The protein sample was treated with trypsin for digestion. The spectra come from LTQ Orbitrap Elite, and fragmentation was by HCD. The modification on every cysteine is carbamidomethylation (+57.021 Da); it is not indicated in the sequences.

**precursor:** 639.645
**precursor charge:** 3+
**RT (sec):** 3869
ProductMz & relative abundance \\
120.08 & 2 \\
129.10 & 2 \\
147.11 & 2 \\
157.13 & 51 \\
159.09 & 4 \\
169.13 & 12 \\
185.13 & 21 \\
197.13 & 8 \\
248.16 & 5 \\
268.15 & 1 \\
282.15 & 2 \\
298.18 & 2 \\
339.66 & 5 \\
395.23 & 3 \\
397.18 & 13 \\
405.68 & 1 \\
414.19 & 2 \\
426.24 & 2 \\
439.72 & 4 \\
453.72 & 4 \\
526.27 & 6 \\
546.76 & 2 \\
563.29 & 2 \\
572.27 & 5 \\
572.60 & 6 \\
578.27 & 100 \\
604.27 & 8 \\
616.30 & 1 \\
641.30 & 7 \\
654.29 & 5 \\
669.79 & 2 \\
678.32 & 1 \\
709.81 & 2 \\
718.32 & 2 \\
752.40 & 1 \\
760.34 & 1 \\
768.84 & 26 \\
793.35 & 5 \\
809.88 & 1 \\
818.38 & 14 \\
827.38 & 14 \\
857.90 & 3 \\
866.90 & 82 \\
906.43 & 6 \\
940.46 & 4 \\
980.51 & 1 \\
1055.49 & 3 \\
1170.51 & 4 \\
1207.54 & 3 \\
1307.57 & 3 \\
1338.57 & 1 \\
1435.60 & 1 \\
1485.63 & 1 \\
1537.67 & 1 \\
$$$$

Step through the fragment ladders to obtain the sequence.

The precursor, m/z 639.645 with charge state 3+, has neutral mass 1915.913 Da.

y series, C-terminal end first, starting from the mass of water plus a proton (19.018):
y1 147.11: +128.09 = K
y2 248.16: +101.05 = T
y3 395.23: +147.07 = F
y4 526.27: +131.04 = M
y5 641.30: +115.03 = D
y6 827.38: +186.08 = W
y7 940.46: +113.08 = L/I
y8 1055.49: +115.03 = D
y9 1170.51: +115.02 = D
y10 1307.57: +137.06 = H
Step from the last y ion to MH+: 609.35 = a gap of unknown composition

Putting the steps together: [609.35]HDDLWDMFTK. This is not a full sequence. L = Leu or Ile.

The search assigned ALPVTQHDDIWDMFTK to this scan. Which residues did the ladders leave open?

- ALPVTQ: calculated 609.349, observed 609.35
The whole peptide comes to 1915.914 Da, against 1915.913 measured.

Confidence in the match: 99%
Peak annotations: 147.11 y1, 248.16 y2, 395.23 y3, 526.27 y4, 641.30 y5, 827.38 y6, 414.19 y6(2+), 940.46 y7, 1055.49 y8, 1170.51 y9, 1307.57 y10, 654.29 y10(2+), 718.32 y11(2+), 768.84 y12(2+), 818.38 y13(2+), 866.90 y14(2+), 578.27 y14(3+), 185.13 b2, 129.10 y1-18, 405.68 y6-17(2+), 709.81 y11-17(2+), 760.34 y12-17(2+), 857.90 y14-18(2+), 157.13 a2, 169.13 internal PV-28, 197.13 internal PV, 298.18 internal PVT, 426.24 internal PVTQ, 563.29 internal PVTQH, 678.32 internal PVTQHD, 120.08 F immonium, 159.09 W immonium